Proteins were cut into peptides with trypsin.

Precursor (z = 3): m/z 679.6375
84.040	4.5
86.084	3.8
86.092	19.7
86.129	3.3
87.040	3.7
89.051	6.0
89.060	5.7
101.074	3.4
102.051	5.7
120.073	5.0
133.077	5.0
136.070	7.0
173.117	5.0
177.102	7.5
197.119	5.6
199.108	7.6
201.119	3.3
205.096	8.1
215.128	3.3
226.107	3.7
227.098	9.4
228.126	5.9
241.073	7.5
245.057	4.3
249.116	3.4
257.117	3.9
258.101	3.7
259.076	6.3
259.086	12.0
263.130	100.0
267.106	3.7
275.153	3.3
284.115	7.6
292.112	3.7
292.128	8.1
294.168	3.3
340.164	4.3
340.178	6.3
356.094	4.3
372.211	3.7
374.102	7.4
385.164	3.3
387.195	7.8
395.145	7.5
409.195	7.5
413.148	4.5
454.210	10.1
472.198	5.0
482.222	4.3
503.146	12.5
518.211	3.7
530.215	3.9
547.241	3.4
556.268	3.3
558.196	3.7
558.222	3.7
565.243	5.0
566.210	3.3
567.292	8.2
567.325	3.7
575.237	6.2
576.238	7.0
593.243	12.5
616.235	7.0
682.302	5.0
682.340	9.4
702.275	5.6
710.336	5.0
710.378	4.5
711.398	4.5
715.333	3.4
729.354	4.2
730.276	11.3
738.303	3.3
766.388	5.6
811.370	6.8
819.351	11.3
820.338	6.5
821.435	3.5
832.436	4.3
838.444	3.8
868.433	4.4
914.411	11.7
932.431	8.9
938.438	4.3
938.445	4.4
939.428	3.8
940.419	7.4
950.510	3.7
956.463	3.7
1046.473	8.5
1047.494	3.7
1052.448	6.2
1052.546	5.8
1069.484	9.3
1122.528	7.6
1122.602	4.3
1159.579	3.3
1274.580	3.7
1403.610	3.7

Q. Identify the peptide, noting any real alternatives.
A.
1. YQN[+0.9840]SVPEINIDEEEIPF: fairly confident, 90%

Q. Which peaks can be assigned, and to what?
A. 263.130 y2 +PF | 292.128 b2 +YQ | 593.243 b5 +N[+0.9840]SV | 819.351 b7 +PE | 932.431 b8 +I | 1046.473 b9 +N | 1159.579 b10 +I | 1274.580 b11 +D | 1403.610 b12 +E | 575.237 b5-H2O | 576.238 b5-NH3 | 914.411 b8-H2O | 136.070 a1 | 472.198 internal-NIDE | 682.340 internal-PEINID

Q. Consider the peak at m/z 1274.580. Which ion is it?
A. At m/z 1274.580 the ion is b11, which denotes the first 11 residues (YQNSVPEINID), charge 1+.

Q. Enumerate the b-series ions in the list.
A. b2, b5, b7, b8, b9, b10, b11 and b12.